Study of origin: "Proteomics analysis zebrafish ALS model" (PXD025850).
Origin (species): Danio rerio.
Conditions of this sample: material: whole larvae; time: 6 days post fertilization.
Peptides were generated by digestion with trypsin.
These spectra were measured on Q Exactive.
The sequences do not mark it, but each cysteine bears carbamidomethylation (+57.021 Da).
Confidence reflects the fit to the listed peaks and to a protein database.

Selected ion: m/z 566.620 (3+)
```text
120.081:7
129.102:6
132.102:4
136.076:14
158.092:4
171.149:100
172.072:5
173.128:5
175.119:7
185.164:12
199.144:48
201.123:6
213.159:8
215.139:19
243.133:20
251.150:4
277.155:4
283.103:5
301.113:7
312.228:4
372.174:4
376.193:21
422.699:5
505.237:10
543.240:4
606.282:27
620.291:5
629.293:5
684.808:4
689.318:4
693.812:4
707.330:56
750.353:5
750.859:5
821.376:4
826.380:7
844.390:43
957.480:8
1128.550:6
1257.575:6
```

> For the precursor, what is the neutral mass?
It is 1696.838 Da, since (m/z − 1.00728) × 3 gives that value.

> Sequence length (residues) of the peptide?
16 residues in total.

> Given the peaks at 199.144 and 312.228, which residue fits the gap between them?
The distance between the peaks is 113.084, which fits the residue mass of leucine or isoleucine (L/I), 113.084.

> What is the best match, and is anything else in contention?
VVLEEGNLHTTEGSGR
Confidence: 0.99
Other candidates: none found

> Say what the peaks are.
171.149 is a2; 707.330 is y7; 199.144 is b2; 844.390 is y8; 606.282 is y6; 376.193 is y4; 243.133 is LE internal; 215.139 is LE-28 internal; 185.164 is VL-28 internal; 505.237 is y5; 957.480 is y9; 213.159 is VL internal; 826.380 is y8-18; 175.119 is y1; 301.113 is EGN internal; 1257.575 is y12; 629.293 is y12^2+; 750.859 is y14^2+ M+1; 283.103 is EGN-18 internal; 422.699 is y8^2+; 750.353 is y14^2+; 620.291 is y12-18^2+; 172.072 is GN internal; 693.812 is y13^2+; 684.808 is y13-18^2+; 312.228 is b3; 372.174 is LEE internal; 689.318 is y7-18; 251.150 is LH internal; 158.092 is y1-17

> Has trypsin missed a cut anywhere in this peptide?
No site was missed.

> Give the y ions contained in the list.
y1, y4, y5, y6, y7, y8, y9, y12, y13 and y14.

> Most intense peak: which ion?
The peak at m/z 171.149 comes from a2, that is, the first 2 residues (VV), charge 1+, minus CO.